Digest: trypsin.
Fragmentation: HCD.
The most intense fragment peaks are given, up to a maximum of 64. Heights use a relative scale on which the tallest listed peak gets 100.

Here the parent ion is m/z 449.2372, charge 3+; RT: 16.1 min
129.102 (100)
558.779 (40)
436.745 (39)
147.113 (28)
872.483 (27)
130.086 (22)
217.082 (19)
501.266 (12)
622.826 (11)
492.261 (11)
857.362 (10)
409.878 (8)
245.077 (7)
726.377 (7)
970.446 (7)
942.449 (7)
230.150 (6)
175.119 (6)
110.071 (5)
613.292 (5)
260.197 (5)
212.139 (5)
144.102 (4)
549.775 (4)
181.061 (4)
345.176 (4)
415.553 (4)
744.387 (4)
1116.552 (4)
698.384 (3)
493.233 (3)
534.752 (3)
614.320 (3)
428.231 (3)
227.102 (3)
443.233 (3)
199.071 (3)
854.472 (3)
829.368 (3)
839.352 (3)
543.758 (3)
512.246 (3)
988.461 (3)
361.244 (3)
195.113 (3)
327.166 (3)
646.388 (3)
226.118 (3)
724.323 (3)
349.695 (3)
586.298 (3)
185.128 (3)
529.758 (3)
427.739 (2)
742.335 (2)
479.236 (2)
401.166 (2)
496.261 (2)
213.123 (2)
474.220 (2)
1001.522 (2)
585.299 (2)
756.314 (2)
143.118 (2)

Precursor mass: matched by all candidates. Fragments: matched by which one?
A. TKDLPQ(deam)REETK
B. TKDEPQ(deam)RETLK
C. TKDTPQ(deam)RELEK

Option B.

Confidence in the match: 0.99
Fragment assignments: 147.113 y1 +K; 260.197 y2 +L; 361.244 y3 +T; 646.388 y5 +RE; 872.483 y7 +PQ(deam); 436.745 y7++; 1001.522 y8 +E; 501.266 y8++; 1116.552 y9 +D; 558.779 y9++; 622.826 y10++ +K; 415.553 y10+++; 230.150 b2 +TK; 345.176 b3 +D; 474.220 b4 +E; 493.233 b8++; 543.758 b9++ +T; 129.102 y1-H2O; 130.086 y1-NH3; 854.472 y7-H2O; 427.739 y7-H2O++; 428.231 y7-NH3++; 492.261 y8-H2O++; 549.775 y9-H2O++; 212.139 b2-H2O; 213.123 b2-NH3; 327.166 b3-H2O; 534.752 b9-H2O++; 443.233 precursor-H2O+++; 217.082 internal-DE-CO; 227.102 internal-EP; 245.077 internal-DE; 512.246 internal-EPQ(deam)R; 613.292 internal-PQ(deam)RET; 726.377 internal-PQ(deam)RETL